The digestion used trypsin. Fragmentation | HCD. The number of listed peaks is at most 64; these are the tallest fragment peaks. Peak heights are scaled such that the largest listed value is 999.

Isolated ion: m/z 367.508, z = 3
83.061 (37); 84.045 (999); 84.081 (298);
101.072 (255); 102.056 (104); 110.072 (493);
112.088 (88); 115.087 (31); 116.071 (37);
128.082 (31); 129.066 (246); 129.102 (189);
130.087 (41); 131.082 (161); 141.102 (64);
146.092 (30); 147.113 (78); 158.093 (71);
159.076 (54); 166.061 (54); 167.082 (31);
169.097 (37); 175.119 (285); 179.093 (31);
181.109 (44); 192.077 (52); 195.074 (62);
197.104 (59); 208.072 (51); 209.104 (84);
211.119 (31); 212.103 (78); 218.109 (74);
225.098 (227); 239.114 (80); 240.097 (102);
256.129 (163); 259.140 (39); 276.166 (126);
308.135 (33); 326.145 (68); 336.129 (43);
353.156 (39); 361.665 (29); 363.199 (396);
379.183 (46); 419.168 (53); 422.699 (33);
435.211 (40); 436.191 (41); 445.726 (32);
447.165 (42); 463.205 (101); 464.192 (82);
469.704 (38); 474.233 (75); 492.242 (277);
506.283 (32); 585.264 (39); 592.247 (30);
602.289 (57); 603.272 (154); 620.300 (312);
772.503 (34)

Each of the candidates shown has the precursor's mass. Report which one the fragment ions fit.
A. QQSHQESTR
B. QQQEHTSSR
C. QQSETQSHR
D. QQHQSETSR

Answer: A

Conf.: 99%
Assigned peaks:
- immonium E-H2O, 84.045
- a1+, 101.072
- immonium E, 102.056
- immonium H, 110.072
- immonium R-NH3, 112.088
- y1-NH3+, 158.093
- y1+, 175.119
- SH-CO internal, 197.104
- SH internal, 225.098
- b2-H2O+, 239.114
- b2-NH3+, 240.097
- y2-NH3+, 259.140
- y2+, 276.166
- b3-H2O+, 326.145
- QSH internal, 353.156
- y3+, 363.199
- y6++, 379.183
- y7++, 422.699
- b4-H2O+, 463.205
- b4-NH3+, 464.192
- y4-H2O+, 474.233
- y4+, 492.242
- b5-NH3+, 592.247
- y5-H2O+, 602.289
- y5-NH3+, 603.272
- y5+, 620.300